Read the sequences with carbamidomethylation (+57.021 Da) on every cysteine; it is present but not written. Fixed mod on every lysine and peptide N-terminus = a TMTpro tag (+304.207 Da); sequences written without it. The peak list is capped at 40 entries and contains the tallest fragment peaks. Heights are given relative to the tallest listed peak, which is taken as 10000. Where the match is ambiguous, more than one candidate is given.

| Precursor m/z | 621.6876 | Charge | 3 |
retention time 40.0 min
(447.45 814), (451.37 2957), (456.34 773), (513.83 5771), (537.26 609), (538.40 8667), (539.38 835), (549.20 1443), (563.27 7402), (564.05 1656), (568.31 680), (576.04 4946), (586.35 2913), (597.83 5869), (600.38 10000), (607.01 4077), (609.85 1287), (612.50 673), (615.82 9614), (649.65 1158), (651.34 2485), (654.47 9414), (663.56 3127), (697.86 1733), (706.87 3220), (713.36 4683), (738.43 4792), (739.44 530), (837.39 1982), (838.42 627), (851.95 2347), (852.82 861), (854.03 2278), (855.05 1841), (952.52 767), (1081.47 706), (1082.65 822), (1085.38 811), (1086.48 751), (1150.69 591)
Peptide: EAAHPTDVSISK
Assignment confidence: almost certain, 99%
Chemical formula: C69[13C]14H137N17[15N]4O26; Calculated monoisotopic mass: 1862.0395 Da; Intensity explained: 74%; Cleavages seen: 7 of 11; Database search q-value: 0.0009; Source protein: Transforming acidic coiled-coil-containing protein 2 (TACC2, O95359); Species: Homo sapiens; Residues the ladder does not order: E1-H4, P5-T6
Marked peaks:
(447.45 814) b6-18^2, (451.37 2957) y1, (456.34 773) b6^2, (513.83 5771) b7^2, (537.26 609) unassigned, (538.40 8667) y2, (539.38 835) y2 isotope, (549.20 1443) unassigned, (563.27 7402) b8^2, (564.05 1656) unassigned, (568.31 680) unassigned, (576.04 4946) y8^2, (586.35 2913) unassigned, (597.83 5869) b9-18^2, (600.38 10000) unassigned, (607.01 4077) b9^2, (609.85 1287) unassigned, (612.50 673) unassigned, (615.82 9614) precursor-18^3, (649.65 1158) unassigned, (651.34 2485) y3, (654.47 9414) b10-18^2, (663.56 3127) b10^2, (697.86 1733) b11-18^2, (706.87 3220) b11^2, (713.36 4683) b4, (738.43 4792) y4, (739.44 530) y4 isotope, (837.39 1982) y5, (838.42 627) y5 isotope, (851.95 2347) unassigned, (852.82 861) unassigned, (854.03 2278) unassigned, (855.05 1841) unassigned, (952.52 767) y6, (1081.47 706) unassigned, (1082.65 822) unassigned, (1085.38 811) unassigned, (1086.48 751) unassigned, (1150.69 591) y8

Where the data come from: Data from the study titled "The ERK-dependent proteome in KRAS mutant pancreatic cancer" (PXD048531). Taxon: Homo sapiens. Protein digestion was performed with trypsin. Recorded with CID fragmentation (instrument: Orbitrap Fusion Lumos). Fragments were measured at unit resolution, so match them within 0.5 m/z.